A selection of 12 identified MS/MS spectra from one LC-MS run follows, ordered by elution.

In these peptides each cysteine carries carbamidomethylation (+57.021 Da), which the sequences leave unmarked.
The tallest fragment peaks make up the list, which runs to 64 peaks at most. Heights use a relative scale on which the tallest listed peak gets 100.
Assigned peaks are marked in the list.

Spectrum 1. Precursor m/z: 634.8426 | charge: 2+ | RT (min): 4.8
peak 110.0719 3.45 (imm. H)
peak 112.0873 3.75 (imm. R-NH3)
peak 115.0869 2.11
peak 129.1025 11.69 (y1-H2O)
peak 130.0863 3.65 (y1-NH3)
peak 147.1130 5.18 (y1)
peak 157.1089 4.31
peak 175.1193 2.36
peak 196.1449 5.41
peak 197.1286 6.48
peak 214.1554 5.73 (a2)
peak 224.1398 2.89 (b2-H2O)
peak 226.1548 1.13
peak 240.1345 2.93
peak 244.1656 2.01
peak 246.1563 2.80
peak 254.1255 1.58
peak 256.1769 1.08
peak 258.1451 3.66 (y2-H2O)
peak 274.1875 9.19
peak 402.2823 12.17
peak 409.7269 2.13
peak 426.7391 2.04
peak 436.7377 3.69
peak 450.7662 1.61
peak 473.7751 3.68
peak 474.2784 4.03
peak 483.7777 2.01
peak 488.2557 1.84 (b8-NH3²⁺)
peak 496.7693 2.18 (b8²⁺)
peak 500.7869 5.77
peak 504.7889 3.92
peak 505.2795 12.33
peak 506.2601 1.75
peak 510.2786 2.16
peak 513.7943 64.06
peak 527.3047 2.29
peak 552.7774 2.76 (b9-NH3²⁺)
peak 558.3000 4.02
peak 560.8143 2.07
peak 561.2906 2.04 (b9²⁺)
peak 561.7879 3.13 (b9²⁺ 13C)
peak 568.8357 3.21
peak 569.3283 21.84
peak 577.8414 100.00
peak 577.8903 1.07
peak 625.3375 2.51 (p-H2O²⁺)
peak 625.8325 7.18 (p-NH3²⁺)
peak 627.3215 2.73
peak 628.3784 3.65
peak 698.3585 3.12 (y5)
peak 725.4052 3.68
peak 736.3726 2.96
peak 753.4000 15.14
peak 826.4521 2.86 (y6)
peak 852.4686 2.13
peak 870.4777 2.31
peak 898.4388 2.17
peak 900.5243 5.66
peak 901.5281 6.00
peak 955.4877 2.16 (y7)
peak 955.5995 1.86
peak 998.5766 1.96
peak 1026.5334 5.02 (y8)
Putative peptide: QLAEKREHEK with an M+1 precursor (confidence 0.90)

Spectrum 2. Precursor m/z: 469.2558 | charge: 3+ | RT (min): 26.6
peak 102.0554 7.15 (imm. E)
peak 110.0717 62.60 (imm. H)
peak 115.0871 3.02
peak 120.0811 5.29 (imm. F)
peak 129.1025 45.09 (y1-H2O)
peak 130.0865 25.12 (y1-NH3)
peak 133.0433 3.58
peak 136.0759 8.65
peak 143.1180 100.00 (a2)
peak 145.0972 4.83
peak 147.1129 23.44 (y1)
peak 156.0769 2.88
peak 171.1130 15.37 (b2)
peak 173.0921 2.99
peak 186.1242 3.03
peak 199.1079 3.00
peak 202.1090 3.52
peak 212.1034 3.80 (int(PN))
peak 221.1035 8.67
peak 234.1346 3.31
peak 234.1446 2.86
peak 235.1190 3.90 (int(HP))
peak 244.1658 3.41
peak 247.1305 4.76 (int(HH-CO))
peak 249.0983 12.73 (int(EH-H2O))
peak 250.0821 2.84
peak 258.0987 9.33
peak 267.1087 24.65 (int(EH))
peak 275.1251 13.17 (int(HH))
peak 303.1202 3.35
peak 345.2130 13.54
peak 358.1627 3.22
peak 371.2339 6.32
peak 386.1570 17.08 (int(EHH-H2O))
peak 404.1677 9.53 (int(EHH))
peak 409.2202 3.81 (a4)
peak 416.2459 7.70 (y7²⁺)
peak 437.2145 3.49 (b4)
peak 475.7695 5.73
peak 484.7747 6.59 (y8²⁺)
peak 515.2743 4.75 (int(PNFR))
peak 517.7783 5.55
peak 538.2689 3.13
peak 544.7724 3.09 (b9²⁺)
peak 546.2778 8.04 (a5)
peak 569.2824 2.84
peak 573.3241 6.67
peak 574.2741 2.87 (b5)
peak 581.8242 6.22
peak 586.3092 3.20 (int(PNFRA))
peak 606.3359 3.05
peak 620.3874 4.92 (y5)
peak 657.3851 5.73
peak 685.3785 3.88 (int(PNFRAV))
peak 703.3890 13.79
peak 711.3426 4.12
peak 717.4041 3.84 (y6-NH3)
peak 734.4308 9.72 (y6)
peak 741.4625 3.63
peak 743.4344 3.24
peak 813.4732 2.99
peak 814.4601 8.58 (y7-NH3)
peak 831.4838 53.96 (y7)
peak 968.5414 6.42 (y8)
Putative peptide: GIEHHPNFRAVK with an M+1 precursor (confidence 0.99)

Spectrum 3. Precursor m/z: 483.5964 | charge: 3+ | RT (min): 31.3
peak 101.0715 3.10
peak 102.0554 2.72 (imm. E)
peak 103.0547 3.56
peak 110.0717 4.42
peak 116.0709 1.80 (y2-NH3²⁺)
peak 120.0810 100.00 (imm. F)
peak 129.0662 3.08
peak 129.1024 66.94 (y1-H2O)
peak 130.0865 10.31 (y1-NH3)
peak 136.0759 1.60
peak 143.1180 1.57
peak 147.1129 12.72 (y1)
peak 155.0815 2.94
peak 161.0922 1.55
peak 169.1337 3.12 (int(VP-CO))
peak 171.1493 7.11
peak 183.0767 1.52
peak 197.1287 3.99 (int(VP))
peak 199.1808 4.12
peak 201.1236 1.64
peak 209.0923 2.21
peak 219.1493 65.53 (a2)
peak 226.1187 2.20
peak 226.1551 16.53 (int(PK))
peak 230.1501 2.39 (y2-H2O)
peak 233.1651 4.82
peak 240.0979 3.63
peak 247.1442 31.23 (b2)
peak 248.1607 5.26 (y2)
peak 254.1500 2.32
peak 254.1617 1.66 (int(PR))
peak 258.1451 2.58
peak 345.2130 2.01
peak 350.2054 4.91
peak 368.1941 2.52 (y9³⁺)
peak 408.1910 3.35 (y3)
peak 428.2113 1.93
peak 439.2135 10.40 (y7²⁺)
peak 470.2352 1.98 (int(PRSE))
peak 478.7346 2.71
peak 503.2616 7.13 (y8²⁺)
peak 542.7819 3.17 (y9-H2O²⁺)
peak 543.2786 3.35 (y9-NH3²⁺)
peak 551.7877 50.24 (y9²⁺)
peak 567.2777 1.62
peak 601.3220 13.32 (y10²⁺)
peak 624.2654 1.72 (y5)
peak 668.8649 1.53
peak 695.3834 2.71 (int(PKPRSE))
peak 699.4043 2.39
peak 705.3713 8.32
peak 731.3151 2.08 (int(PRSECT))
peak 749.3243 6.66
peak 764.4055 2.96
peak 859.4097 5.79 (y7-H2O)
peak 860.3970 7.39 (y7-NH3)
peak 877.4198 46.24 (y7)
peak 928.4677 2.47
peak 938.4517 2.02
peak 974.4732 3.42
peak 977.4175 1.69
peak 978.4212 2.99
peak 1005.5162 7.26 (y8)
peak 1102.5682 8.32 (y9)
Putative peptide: FVVPKPRSECTK with an M+1 precursor (confidence 0.99)

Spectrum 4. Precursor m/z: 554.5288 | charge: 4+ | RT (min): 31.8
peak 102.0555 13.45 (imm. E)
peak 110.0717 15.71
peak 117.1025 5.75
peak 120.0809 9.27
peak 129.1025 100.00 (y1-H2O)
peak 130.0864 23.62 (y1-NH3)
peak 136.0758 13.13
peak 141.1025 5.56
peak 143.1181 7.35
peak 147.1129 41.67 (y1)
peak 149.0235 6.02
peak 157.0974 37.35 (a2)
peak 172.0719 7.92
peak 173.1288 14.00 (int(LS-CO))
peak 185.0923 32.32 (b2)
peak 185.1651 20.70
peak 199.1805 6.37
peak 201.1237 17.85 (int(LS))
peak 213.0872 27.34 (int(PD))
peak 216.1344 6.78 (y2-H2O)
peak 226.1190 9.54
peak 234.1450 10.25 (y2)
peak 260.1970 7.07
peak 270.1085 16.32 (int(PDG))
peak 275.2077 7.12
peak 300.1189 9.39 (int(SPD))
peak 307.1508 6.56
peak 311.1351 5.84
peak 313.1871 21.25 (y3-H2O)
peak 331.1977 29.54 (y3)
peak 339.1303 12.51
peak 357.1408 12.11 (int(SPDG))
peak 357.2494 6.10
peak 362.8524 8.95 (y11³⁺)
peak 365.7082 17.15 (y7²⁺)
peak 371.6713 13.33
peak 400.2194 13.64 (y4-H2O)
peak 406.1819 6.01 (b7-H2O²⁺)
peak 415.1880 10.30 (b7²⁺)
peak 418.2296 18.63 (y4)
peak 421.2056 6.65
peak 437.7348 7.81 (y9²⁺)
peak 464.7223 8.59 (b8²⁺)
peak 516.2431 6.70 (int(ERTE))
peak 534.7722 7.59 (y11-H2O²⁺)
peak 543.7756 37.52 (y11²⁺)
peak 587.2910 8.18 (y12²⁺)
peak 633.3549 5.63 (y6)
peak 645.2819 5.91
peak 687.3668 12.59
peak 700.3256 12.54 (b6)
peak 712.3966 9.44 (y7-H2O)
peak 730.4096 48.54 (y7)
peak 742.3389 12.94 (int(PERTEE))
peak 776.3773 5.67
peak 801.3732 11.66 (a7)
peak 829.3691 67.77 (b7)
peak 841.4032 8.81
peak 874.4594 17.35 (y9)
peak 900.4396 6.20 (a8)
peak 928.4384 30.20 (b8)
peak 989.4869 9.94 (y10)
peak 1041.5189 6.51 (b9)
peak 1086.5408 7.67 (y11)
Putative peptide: SPERTEEVLSPDGSPSKSPSK with an M+1 precursor (confidence 0.99)

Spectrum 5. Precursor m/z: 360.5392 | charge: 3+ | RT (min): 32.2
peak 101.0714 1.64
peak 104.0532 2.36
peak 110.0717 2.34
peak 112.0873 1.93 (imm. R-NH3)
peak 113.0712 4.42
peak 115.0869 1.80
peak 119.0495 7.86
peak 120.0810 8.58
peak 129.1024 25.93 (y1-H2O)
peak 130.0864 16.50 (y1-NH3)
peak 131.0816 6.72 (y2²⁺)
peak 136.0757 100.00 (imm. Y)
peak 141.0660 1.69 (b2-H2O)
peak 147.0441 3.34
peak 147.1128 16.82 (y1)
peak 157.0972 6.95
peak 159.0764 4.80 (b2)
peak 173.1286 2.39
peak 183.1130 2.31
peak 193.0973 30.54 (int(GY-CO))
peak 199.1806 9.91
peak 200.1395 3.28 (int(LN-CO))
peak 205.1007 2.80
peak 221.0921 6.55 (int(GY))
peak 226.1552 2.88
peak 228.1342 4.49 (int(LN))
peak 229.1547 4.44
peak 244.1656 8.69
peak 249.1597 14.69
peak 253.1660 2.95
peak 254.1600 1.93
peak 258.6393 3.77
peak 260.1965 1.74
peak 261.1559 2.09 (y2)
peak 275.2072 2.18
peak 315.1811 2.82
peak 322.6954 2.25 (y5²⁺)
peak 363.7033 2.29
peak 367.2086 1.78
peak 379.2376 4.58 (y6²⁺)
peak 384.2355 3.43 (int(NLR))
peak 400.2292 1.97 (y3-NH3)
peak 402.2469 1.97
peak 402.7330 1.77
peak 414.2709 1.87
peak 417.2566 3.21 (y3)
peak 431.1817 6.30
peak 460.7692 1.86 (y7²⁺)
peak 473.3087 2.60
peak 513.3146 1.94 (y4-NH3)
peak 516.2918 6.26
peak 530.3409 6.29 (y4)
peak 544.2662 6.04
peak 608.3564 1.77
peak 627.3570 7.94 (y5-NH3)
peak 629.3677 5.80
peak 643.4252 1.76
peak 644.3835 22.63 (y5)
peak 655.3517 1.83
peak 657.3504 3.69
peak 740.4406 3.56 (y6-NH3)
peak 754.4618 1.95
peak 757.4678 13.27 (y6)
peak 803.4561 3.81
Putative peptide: TGYLNLRNK with an M+1 precursor (confidence 0.99)

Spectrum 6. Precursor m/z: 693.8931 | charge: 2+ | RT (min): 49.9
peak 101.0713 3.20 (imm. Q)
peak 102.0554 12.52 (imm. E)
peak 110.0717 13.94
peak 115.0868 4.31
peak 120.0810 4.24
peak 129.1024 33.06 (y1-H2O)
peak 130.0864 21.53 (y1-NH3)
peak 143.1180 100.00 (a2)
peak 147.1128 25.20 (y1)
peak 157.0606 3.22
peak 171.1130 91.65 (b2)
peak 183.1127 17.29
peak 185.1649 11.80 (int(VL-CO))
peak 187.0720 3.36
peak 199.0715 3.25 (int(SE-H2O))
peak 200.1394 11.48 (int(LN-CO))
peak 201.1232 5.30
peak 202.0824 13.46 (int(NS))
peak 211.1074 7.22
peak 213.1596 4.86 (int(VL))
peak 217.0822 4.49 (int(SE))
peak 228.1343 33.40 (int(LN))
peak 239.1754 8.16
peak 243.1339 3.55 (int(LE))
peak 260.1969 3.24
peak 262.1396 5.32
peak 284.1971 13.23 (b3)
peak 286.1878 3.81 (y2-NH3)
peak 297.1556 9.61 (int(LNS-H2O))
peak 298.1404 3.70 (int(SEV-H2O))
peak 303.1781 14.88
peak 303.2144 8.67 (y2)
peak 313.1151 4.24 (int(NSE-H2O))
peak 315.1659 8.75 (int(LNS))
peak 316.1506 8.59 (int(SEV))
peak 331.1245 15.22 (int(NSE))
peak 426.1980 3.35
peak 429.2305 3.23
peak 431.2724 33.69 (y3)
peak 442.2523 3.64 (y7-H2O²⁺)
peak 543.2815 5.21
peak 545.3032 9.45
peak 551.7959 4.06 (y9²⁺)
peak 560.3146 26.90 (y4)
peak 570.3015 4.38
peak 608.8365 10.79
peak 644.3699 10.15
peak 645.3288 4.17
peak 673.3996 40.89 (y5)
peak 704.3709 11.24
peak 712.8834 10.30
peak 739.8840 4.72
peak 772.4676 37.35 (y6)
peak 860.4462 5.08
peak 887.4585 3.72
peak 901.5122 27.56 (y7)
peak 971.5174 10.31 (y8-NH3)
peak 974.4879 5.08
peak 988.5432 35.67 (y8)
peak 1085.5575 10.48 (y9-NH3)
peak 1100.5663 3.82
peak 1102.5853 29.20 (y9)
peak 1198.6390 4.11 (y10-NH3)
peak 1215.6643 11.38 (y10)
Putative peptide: AVLNSEVLEQRK with an M+1 precursor (confidence 0.99)

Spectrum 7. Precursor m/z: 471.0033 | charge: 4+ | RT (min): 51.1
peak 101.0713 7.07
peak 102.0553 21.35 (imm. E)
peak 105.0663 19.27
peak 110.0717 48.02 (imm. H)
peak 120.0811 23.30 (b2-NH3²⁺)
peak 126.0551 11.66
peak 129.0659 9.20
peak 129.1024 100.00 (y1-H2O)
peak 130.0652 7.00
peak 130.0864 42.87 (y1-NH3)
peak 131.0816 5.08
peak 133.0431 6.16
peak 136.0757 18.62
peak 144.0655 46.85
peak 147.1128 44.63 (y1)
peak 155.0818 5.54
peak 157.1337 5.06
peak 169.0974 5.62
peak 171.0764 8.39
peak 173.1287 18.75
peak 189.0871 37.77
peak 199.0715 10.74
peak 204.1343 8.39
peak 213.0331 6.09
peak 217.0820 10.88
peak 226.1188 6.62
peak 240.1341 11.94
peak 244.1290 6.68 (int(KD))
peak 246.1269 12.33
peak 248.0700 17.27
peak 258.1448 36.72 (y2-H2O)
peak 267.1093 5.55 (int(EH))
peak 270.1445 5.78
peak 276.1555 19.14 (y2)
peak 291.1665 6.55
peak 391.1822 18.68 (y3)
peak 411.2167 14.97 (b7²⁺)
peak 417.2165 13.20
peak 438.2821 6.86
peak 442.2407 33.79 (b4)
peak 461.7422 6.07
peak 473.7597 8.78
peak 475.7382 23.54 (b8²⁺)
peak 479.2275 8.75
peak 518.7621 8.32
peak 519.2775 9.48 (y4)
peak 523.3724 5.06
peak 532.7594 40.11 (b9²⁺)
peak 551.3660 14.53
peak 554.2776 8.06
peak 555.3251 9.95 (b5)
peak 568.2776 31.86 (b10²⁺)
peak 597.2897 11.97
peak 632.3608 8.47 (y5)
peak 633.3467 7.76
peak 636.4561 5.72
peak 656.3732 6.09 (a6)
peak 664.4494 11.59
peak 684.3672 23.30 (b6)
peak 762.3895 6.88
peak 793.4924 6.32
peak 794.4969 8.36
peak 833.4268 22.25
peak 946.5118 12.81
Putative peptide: RVADLEHENALLKDEK with an M+1 precursor (confidence 0.99)

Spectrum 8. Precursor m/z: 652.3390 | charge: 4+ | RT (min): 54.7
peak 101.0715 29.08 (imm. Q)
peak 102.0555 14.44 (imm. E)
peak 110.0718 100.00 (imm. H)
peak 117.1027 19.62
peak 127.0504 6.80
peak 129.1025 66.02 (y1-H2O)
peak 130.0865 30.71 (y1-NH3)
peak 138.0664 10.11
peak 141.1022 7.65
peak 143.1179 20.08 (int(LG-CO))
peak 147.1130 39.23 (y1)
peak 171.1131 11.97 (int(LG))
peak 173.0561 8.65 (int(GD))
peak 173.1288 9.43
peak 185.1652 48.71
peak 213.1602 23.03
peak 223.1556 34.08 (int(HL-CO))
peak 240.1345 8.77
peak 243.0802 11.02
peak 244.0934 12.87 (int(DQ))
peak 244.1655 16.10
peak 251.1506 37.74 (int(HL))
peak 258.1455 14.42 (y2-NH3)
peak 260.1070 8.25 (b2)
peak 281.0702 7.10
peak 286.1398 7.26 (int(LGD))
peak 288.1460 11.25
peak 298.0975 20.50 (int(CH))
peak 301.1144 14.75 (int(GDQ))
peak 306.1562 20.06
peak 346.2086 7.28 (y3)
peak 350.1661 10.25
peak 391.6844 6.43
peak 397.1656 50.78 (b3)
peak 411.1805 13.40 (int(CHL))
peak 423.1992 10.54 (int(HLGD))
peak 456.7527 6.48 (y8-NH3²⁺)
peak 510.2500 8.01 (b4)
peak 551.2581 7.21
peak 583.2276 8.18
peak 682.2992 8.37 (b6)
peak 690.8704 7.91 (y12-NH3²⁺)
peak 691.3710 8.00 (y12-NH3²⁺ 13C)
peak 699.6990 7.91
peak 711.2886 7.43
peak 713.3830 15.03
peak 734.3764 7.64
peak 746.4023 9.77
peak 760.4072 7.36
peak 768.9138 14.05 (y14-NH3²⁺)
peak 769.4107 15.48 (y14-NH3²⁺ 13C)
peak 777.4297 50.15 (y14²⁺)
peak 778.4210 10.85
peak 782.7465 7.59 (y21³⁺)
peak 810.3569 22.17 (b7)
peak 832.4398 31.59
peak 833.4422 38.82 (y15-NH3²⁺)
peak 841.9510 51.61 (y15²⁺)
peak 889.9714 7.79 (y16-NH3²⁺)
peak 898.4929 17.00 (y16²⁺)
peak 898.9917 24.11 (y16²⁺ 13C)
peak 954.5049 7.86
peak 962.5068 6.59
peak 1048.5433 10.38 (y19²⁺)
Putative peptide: VCHLGDQLEGVNTPRQRAVEAQK with an M+1 precursor (confidence 0.90)

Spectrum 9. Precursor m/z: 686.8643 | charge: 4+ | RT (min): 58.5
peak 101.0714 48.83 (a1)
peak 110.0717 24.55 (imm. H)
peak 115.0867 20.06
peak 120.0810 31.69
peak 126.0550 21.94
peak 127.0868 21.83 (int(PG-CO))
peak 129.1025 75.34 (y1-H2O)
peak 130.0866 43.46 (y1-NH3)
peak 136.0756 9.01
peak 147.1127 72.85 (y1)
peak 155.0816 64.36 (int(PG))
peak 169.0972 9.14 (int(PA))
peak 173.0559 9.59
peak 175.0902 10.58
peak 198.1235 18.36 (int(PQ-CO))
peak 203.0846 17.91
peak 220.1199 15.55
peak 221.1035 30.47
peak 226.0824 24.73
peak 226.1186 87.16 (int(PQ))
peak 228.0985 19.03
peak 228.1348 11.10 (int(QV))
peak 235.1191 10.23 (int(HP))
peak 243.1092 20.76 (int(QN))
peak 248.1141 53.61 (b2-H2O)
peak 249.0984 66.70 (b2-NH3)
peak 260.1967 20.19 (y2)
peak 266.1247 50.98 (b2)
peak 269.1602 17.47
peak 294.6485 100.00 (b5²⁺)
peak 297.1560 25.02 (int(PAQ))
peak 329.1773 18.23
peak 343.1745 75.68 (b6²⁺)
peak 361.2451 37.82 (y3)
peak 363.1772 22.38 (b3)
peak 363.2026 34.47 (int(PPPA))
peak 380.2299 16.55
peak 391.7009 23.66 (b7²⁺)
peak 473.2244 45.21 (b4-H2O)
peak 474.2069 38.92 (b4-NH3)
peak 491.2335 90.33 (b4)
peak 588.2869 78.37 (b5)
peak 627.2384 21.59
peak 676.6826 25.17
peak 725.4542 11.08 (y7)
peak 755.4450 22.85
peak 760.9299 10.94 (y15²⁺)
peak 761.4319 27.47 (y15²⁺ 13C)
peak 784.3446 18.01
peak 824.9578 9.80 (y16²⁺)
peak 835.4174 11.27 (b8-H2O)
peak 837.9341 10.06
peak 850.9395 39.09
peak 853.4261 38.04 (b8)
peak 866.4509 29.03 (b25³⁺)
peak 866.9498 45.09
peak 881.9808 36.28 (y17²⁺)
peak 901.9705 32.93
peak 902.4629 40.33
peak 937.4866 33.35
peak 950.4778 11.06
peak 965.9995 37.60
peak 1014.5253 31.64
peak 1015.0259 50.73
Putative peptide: QHPQPPPAQNQNQVRSPGGPGPLTLK with an M+1 precursor (confidence 0.95)

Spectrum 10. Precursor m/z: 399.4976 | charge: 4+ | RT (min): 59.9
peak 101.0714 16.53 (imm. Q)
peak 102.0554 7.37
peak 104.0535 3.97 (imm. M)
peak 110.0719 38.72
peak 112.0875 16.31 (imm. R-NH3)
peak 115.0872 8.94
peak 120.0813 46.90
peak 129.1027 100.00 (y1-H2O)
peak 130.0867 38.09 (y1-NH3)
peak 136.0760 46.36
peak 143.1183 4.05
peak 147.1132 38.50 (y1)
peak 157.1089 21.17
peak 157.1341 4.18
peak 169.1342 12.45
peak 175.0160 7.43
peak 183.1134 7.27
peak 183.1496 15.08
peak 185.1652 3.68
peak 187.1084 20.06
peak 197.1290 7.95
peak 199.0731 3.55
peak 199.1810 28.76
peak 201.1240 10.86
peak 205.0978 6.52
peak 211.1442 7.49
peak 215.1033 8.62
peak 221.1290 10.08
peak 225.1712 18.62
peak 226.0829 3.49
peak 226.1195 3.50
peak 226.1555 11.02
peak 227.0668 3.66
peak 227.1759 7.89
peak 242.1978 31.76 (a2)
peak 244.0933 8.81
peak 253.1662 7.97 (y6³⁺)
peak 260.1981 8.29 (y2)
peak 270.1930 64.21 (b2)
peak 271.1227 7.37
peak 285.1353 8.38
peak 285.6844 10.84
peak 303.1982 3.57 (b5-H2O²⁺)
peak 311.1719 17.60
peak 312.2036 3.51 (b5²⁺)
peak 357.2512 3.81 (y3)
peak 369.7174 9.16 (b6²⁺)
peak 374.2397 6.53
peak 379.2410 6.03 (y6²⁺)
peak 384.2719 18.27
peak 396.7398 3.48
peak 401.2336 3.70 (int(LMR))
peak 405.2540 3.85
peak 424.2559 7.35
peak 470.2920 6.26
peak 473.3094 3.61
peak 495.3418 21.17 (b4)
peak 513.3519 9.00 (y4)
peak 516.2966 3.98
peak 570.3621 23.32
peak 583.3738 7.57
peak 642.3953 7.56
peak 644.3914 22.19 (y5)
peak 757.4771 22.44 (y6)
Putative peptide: RLPKQDVLMRPLK with an M+1 precursor (confidence 0.99)

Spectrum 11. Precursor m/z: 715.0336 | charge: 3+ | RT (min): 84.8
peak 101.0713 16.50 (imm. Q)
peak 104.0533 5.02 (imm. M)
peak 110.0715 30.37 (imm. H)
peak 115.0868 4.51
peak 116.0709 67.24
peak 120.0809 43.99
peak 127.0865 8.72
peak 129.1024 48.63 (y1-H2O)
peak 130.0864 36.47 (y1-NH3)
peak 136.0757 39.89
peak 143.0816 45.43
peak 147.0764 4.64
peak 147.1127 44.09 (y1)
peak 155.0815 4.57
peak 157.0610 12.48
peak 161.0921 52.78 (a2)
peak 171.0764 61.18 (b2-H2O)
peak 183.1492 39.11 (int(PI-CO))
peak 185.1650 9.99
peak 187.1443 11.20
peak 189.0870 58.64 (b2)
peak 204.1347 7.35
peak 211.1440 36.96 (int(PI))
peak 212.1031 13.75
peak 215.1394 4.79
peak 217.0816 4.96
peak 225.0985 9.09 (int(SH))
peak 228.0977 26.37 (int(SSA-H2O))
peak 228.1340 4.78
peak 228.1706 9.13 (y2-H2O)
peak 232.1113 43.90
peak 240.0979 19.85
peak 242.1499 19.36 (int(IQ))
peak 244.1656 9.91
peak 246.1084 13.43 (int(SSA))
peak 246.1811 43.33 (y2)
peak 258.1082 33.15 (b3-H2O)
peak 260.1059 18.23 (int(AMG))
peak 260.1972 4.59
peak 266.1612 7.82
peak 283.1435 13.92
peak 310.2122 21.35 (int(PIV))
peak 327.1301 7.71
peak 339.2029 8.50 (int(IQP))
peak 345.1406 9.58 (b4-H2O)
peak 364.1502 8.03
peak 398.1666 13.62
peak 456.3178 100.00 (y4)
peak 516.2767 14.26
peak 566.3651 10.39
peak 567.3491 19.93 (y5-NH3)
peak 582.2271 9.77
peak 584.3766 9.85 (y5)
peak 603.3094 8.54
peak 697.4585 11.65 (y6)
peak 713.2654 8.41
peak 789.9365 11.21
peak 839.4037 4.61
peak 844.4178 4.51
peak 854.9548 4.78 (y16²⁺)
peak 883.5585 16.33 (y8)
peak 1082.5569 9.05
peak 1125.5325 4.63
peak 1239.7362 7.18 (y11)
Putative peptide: STSSAMGGSHQDLSVIQPIVK with an M+1 precursor (confidence 0.90)

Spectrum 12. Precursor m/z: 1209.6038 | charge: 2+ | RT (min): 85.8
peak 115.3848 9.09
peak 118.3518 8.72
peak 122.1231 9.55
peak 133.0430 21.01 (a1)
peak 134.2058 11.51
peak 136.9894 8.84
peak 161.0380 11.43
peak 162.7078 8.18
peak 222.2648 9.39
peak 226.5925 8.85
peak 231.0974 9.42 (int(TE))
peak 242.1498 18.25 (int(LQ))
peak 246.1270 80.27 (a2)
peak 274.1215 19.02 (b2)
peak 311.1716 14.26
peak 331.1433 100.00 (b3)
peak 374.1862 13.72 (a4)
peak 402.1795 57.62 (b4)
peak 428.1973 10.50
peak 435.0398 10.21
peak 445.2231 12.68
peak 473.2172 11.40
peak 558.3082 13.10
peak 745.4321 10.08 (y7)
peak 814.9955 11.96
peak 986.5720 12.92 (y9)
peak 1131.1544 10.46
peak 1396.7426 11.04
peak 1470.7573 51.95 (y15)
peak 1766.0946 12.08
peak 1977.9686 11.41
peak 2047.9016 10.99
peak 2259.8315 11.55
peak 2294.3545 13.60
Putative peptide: CIGAIAMTEPGAGSDLQGVRTNAK with an M+1 precursor (confidence 0.90)

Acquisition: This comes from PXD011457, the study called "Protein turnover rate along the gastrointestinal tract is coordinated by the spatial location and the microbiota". Sample source (organism): Mus musculus. Recorded for this sample: fraction: SAX fraction pH 11. enzyme=trypsin. Fragmented using HCD.